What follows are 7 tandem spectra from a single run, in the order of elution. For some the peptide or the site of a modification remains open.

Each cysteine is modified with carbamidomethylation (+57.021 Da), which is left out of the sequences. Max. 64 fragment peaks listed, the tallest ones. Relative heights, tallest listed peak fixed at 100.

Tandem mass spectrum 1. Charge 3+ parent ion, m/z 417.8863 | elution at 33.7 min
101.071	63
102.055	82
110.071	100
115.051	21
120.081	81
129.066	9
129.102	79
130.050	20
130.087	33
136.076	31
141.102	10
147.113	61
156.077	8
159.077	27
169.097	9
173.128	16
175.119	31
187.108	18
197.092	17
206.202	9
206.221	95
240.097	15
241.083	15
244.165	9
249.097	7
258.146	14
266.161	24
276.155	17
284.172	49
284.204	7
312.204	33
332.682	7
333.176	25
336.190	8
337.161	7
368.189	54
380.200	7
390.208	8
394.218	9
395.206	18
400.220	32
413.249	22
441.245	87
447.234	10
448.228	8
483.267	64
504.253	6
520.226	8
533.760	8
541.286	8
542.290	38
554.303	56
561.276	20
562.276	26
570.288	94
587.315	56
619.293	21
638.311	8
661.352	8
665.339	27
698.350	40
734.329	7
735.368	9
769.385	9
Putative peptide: [Acetyl]-RLEEQAAQHK (0.99)
Monoisotopic mass: 1250.6367 Da
Bonds covered: 7 of 9
Source protein: Plectin (PLEC, Q15149)
Assigned peaks:
101.071	63	Imm-Q
102.055	82	Imm-E
110.071	100	Imm-H
115.051	21	unknown
120.081	81	unknown
129.066	9	unknown
129.102	79	y1-H2O
130.050	20	unknown
130.087	33	y1-NH3
136.076	31	unknown
141.102	10	unknown
147.113	61	y1
156.077	8	unknown
159.077	27	unknown
169.097	9	unknown
173.128	16	unknown
175.119	31	unknown
187.108	18	unknown
197.092	17	unknown
206.202	9	unknown
206.221	95	unknown
240.097	15	unknown
241.083	15	unknown
244.165	9	unknown
249.097	7	unknown
258.146	14	unknown
266.161	24	y2-H2O
276.155	17	unknown
284.172	49	y2
284.204	7	a2
312.204	33	b2
332.682	7	unknown
333.176	25	y6-NH3++
336.190	8	unknown
337.161	7	int AQH
368.189	54	unknown
380.200	7	unknown
390.208	8	unknown
394.218	9	y3-H2O
395.206	18	y3-NH3
400.220	32	unknown
413.249	22	a3
441.245	87	b3
447.234	10	unknown
448.228	8	unknown
483.267	64	y4
504.253	6	unknown
520.226	8	unknown
533.760	8	unknown
541.286	8	unknown
542.290	38	a4
554.303	56	y5
561.276	20	unknown
562.276	26	unknown
570.288	94	b4
587.315	56	unknown
619.293	21	unknown
638.311	8	unknown
661.352	8	unknown
665.339	27	y6-NH3
698.350	40	b5
734.329	7	unknown
735.368	9	unknown
769.385	9	b6

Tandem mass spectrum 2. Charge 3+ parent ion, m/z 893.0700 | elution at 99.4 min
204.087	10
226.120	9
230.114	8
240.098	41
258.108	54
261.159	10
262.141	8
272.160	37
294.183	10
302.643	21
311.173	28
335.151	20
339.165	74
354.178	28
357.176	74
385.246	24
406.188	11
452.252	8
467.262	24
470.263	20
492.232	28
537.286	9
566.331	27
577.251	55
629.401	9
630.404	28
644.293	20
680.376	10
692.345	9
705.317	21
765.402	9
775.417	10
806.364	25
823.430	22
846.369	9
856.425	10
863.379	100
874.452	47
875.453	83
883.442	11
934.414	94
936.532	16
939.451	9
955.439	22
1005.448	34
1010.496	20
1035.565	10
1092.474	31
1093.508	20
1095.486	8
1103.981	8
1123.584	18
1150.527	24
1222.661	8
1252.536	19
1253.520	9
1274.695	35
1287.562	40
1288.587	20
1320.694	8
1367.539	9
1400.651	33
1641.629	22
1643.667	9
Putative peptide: EQVLPAGQIVNCDCSAAGTQGNACR with an M+1 precursor (0.90)
Monoisotopic mass: 2675.1850 Da
Bonds covered: 17 of 24
Source protein: Laminin subunit alpha-5 (LAMA5, O15230)
Assigned peaks:
204.087	10	unknown
226.120	9	int PAG
230.114	8	a2
240.098	41	b2-H2O
258.108	54	b2
261.159	10	unknown
262.141	8	unknown
272.160	37	unknown
294.183	10	unknown
302.643	21	unknown
311.173	28	unknown
335.151	20	y2
339.165	74	b3-H2O
354.178	28	int PAGQ
357.176	74	b3
385.246	24	unknown
406.188	11	y3
452.252	8	b4-H2O
467.262	24	int PAGQI
470.263	20	b4
492.232	28	unknown
537.286	9	unknown
566.331	27	int PAGQIV
577.251	55	y5
629.401	9	unknown
630.404	28	unknown
644.293	20	unknown
680.376	10	unknown
692.345	9	unknown
705.317	21	y6
765.402	9	unknown
775.417	10	unknown
806.364	25	y7
823.430	22	b8
846.369	9	unknown
856.425	10	unknown
863.379	100	y8
874.452	47	unknown
875.453	83	unknown
883.442	11	unknown
934.414	94	y9
936.532	16	b9
939.451	9	unknown
955.439	22	unknown
1005.448	34	y10
1010.496	20	unknown
1035.565	10	b10
1092.474	31	y11
1093.508	20	unknown
1095.486	8	unknown
1103.981	8	y21++
1123.584	18	unknown
1150.527	24	unknown
1222.661	8	unknown
1252.536	19	y12
1253.520	9	unknown
1274.695	35	unknown
1287.562	40	unknown
1288.587	20	unknown
1320.694	8	unknown
1367.539	9	y13
1400.651	33	unknown
1641.629	22	y15
1643.667	9	unknown

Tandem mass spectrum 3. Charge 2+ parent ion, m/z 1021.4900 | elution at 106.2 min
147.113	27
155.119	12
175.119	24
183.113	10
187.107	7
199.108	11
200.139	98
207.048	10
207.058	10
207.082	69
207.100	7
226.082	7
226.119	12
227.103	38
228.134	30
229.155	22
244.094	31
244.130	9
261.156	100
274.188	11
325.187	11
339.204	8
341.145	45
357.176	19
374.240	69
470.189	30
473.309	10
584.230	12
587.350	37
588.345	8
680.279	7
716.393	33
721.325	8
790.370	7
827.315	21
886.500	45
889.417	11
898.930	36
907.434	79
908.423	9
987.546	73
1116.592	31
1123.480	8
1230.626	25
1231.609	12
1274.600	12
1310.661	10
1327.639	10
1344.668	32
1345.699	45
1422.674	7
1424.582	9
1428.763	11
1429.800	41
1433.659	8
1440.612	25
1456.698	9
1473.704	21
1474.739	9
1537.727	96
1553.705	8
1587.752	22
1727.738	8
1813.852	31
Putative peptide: NLPENENNETGLENVINK with an M+1 precursor (0.90)
Monoisotopic mass: 2039.9760 Da
Bonds covered: 15 of 17
Source protein: E3 ubiquitin-protein ligase UBR1 (UBR1, Q8IWV7)
Assigned peaks:
147.113	27	y1
155.119	12	unknown
175.119	24	unknown
183.113	10	unknown
187.107	7	unknown
199.108	11	int PE-CO
200.139	98	a2
207.048	10	unknown
207.058	10	unknown
207.082	69	unknown
207.100	7	unknown
226.082	7	int EN-H2O
226.119	12	unknown
227.103	38	int PE
228.134	30	b2
229.155	22	unknown
244.094	31	int EN
244.130	9	y2-NH3
261.156	100	y2
274.188	11	unknown
325.187	11	b3
339.204	8	unknown
341.145	45	int PEN
357.176	19	int LEN
374.240	69	y3
470.189	30	int PENE
473.309	10	y4
584.230	12	int PENEN
587.350	37	y5
588.345	8	unknown
680.279	7	b6-NH3
716.393	33	y6
721.325	8	unknown
790.370	7	unknown
827.315	21	unknown
886.500	45	y8
889.417	11	unknown
898.930	36	unknown
907.434	79	y16++
908.423	9	unknown
987.546	73	y9
1116.592	31	y10
1123.480	8	unknown
1230.626	25	y11
1231.609	12	unknown
1274.600	12	unknown
1310.661	10	unknown
1327.639	10	y12-NH3
1344.668	32	y12
1345.699	45	unknown
1422.674	7	unknown
1424.582	9	unknown
1428.763	11	unknown
1429.800	41	unknown
1433.659	8	unknown
1440.612	25	unknown
1456.698	9	y13-NH3
1473.704	21	y13
1474.739	9	unknown
1537.727	96	unknown
1553.705	8	unknown
1587.752	22	y14
1727.738	8	unknown
1813.852	31	y16

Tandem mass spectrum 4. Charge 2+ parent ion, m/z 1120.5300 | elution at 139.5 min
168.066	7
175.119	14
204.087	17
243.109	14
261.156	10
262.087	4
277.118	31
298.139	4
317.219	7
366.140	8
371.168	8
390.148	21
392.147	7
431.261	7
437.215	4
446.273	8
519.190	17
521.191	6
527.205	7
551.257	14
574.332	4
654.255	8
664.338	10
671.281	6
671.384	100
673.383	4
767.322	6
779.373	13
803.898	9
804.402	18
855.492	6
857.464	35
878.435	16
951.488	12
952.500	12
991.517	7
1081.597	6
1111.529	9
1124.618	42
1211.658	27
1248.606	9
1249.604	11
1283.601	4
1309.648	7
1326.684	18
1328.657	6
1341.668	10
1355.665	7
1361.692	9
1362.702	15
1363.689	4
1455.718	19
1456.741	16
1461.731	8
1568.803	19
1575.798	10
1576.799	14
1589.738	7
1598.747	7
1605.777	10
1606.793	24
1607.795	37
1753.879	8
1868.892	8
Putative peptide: NQQDGQLEDSPGLWPGAGTIR with an M+1 precursor (0.90)
Monoisotopic mass: 2238.0665 Da
Bonds covered: 13 of 20
Source protein: Mannose-1-phosphate guanylyltransferase regulatory subunit alpha (GMPPA, Q96IJ6)
Assigned peaks:
168.066	7	unknown
175.119	14	y1
204.087	17	unknown
243.109	14	b2
261.156	10	unknown
262.087	4	unknown
277.118	31	unknown
298.139	4	unknown
317.219	7	unknown
366.140	8	unknown
371.168	8	b3
390.148	21	unknown
392.147	7	unknown
431.261	7	unknown
437.215	4	unknown
446.273	8	y4
519.190	17	unknown
521.191	6	unknown
527.205	7	unknown
551.257	14	unknown
574.332	4	y6
654.255	8	b6-NH3
664.338	10	unknown
671.281	6	b6
671.384	100	y7
673.383	4	unknown
767.322	6	b7-NH3
779.373	13	unknown
803.898	9	unknown
804.402	18	unknown
855.492	6	unknown
857.464	35	y8
878.435	16	unknown
951.488	12	unknown
952.500	12	unknown
991.517	7	unknown
1081.597	6	unknown
1111.529	9	precursor-NH3++
1124.618	42	y11
1211.658	27	y12
1248.606	9	unknown
1249.604	11	unknown
1283.601	4	unknown
1309.648	7	y13-NH3
1326.684	18	y13
1328.657	6	unknown
1341.668	10	unknown
1355.665	7	unknown
1361.692	9	unknown
1362.702	15	unknown
1363.689	4	unknown
1455.718	19	y14
1456.741	16	unknown
1461.731	8	unknown
1568.803	19	y15
1575.798	10	unknown
1576.799	14	unknown
1589.738	7	unknown
1598.747	7	unknown
1605.777	10	unknown
1606.793	24	unknown
1607.795	37	unknown
1753.879	8	y17
1868.892	8	y18

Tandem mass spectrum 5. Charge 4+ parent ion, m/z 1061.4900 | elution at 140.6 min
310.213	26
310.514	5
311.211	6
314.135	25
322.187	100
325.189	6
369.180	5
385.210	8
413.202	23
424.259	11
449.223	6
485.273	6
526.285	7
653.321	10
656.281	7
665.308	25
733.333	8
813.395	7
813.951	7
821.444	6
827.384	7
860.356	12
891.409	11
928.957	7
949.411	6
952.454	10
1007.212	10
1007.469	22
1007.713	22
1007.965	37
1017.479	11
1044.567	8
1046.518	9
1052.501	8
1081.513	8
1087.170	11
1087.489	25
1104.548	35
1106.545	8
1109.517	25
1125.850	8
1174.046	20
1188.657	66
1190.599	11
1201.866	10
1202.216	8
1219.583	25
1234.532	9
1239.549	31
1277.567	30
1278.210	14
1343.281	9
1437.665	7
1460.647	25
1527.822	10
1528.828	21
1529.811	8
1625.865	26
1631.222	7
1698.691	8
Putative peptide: SEPVINNDNPLESNDEKEGQEATCSRPQIVPEPMDFR with an M+1 precursor (0.60); else SEPVINNDN[Deamidated]PLESNDEKEGQEATCSRPQIVPEPMDFR (0.10); else SEPVINN[Deamidated]DNPLESNDEKEGQEATCSRPQIVPEPMDFR (0.10); else SEPVIN[Deamidated]NDNPLESNDEKEGQEATCSRPQIVPEPMDFR (0.10)
Source protein: Nuclear autoantigen Sp-100 (SP100, P23497)
Assigned peaks for the leading candidate:
310.213	26	int PVI
310.514	5	unknown
311.211	6	unknown
314.135	25	b3
322.187	100	y2
325.189	6	int NPL
369.180	5	unknown
385.210	8	a4
413.202	23	b4
424.259	11	unknown
449.223	6	unknown
485.273	6	unknown
526.285	7	b5
653.321	10	int PVINND
656.281	7	unknown
665.308	25	y5
733.333	8	unknown
813.395	7	unknown
813.951	7	unknown
821.444	6	unknown
827.384	7	unknown
860.356	12	unknown
891.409	11	y7
928.957	7	unknown
949.411	6	unknown
952.454	10	y16++
1007.212	10	y35++++
1007.469	22	y35++++ 13C
1007.713	22	y35++++ 13C2
1007.965	37	y17-H2O++
1017.479	11	unknown
1044.567	8	unknown
1046.518	9	unknown
1052.501	8	unknown
1081.513	8	unknown
1087.170	11	y28+++
1087.489	25	unknown
1104.548	35	unknown
1106.545	8	unknown
1109.517	25	y19++
1125.850	8	unknown
1174.046	20	y20++
1188.657	66	unknown
1190.599	11	unknown
1201.866	10	unknown
1202.216	8	unknown
1219.583	25	unknown
1234.532	9	unknown
1239.549	31	y32+++
1277.567	30	unknown
1278.210	14	unknown
1343.281	9	unknown
1437.665	7	unknown
1460.647	25	y25++
1527.822	10	unknown
1528.828	21	unknown
1529.811	8	unknown
1625.865	26	unknown
1631.222	7	unknown
1698.691	8	unknown

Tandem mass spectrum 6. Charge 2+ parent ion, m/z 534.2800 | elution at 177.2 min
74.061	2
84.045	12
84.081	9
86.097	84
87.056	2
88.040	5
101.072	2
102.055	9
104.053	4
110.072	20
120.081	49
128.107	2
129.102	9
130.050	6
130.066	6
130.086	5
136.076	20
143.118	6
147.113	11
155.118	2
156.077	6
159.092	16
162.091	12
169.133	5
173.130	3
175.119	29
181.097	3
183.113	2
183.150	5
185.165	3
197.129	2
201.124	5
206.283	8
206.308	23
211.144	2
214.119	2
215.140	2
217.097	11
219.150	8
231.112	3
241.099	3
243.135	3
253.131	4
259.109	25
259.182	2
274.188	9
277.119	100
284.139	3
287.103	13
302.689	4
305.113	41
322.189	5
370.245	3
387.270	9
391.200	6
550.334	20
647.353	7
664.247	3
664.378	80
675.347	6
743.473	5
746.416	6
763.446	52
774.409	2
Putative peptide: [Acetyl]-DFVNYLVR (0.99)
Monoisotopic mass: 1066.5447 Da
Bonds covered: 6 of 7
Source protein: ATP-dependent RNA helicase A (DHX9, Q08211)
Assigned peaks:
74.061	2	unknown
84.045	12	unknown
84.081	9	unknown
86.097	84	Imm-L/I
87.056	2	Imm-N
88.040	5	Imm-D
101.072	2	unknown
102.055	9	unknown
104.053	4	unknown
110.072	20	unknown
120.081	49	Imm-F
128.107	2	unknown
129.102	9	unknown
130.050	6	a1
130.066	6	unknown
130.086	5	unknown
136.076	20	Imm-Y
143.118	6	unknown
147.113	11	unknown
155.118	2	unknown
156.077	6	unknown
159.092	16	unknown
162.091	12	unknown
169.133	5	unknown
173.130	3	unknown
175.119	29	y1
181.097	3	unknown
183.113	2	unknown
183.150	5	unknown
185.165	3	unknown
197.129	2	unknown
201.124	5	unknown
206.283	8	unknown
206.308	23	unknown
211.144	2	unknown
214.119	2	int VN
215.140	2	unknown
217.097	11	unknown
219.150	8	unknown
231.112	3	unknown
241.099	3	unknown
243.135	3	unknown
253.131	4	unknown
259.109	25	unknown
259.182	2	unknown
274.188	9	y2
277.119	100	a2
284.139	3	unknown
287.103	13	b2-H2O
302.689	4	unknown
305.113	41	b2
322.189	5	unknown
370.245	3	y3-NH3
387.270	9	y3
391.200	6	int NYL
550.334	20	y4
647.353	7	y5-NH3
664.247	3	unknown
664.378	80	y5
675.347	6	unknown
743.473	5	unknown
746.416	6	y6-NH3
763.446	52	y6
774.409	2	unknown

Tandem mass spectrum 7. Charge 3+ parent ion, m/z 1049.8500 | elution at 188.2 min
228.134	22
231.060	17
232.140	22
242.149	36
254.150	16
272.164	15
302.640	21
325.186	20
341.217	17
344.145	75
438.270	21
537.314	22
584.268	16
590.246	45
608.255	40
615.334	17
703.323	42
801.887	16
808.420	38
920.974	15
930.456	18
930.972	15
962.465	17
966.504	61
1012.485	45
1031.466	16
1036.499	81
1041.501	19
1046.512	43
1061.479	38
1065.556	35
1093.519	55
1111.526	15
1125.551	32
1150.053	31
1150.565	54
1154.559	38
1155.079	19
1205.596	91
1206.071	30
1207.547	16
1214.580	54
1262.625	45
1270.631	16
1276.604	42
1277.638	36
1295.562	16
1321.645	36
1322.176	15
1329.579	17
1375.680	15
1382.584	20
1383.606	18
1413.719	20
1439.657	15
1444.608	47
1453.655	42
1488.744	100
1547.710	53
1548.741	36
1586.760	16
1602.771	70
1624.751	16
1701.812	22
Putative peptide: DDIYTLQINPDSAVNPEHLSYFHFVGR (0.99)
Monoisotopic mass: 3146.5098 Da
Bonds covered: 14 of 26
Source protein: E3 ubiquitin-protein ligase SMURF2 (SMURF2, Q9HAU4)
Assigned peaks:
228.134	22	int IN
231.060	17	b2
232.140	22	y2
242.149	36	int LQ
254.150	16	unknown
272.164	15	unknown
302.640	21	unknown
325.186	20	int INP
341.217	17	unknown
344.145	75	b3
438.270	21	unknown
537.314	22	unknown
584.268	16	int PDSAVN
590.246	45	b5-H2O
608.255	40	b5
615.334	17	y5
703.323	42	b6-H2O
801.887	16	y13++
808.420	38	unknown
920.974	15	unknown
930.456	18	y16++
930.972	15	unknown
962.465	17	b8
966.504	61	unknown
1012.485	45	y8
1031.466	16	unknown
1036.499	81	y18++
1041.501	19	unknown
1046.512	43	unknown
1061.479	38	unknown
1065.556	35	unknown
1093.519	55	y19++
1111.526	15	unknown
1125.551	32	unknown
1150.053	31	y20++
1150.565	54	y20++ 13C
1154.559	38	unknown
1155.079	19	unknown
1205.596	91	y21-NH3++
1206.071	30	unknown
1207.547	16	unknown
1214.580	54	unknown
1262.625	45	y10
1270.631	16	y22++
1276.604	42	unknown
1277.638	36	unknown
1295.562	16	unknown
1321.645	36	unknown
1322.176	15	unknown
1329.579	17	unknown
1375.680	15	unknown
1382.584	20	unknown
1383.606	18	unknown
1413.719	20	unknown
1439.657	15	unknown
1444.608	47	unknown
1453.655	42	unknown
1488.744	100	y12
1547.710	53	unknown
1548.741	36	unknown
1586.760	16	unknown
1602.771	70	y13
1624.751	16	unknown
1701.812	22	y14

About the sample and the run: This sample is of Homo sapiens origin. For digestion, trypsin was used. The technique used to fragment the peptides was HCD.